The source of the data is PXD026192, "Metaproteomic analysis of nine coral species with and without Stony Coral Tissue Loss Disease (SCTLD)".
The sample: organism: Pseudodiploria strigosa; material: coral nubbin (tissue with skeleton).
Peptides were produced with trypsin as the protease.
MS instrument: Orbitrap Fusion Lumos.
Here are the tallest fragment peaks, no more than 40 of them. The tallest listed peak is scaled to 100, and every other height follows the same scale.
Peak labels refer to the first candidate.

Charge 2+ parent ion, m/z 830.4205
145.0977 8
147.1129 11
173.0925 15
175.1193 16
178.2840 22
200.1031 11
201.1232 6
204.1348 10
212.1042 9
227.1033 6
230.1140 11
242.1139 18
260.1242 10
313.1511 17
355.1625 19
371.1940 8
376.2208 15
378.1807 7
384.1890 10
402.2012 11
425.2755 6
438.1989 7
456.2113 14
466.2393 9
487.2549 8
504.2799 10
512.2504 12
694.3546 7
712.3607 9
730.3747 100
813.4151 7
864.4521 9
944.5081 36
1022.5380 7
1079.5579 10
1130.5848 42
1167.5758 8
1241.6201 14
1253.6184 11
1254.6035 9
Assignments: 147.1129 = y1+; 204.1348 = y2+; 376.2208 = y4+; 504.2799 = y5+; 730.3747 = y7+; 944.5081 = y9+; 1130.5848 = y10+; 173.0925 = b2+; 260.1242 = b3+; 402.2012 = b5+; 487.2549 = y5-NH3+; 712.3607 = y7-H2O+; 813.4151 = y8-H2O+; 1241.6201 = y11-NH3+; 242.1139 = b3-H2O+; 313.1511 = b4-H2O+; 384.1890 = b5-H2O+; 512.2504 = b6-H2O+; 145.0977 = a2+; 200.1031 = internal-AQ; 212.1042 = internal-QT-H2O; 227.1033 = internal-PE; 230.1140 = internal-QT; 355.1625 = internal-PEQ; 456.2113 = internal-TPEQ
Likeliest peptide: TASAAQWLTPEQTAGK, 0.99
Mods: none
Intensity explained: 75%
Bonds covered: 10 of 15
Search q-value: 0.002
Neutral mass: 1658.826 Da
Stretches of unproven order: T1-A2, L8-T9, P10-E11, T13-A14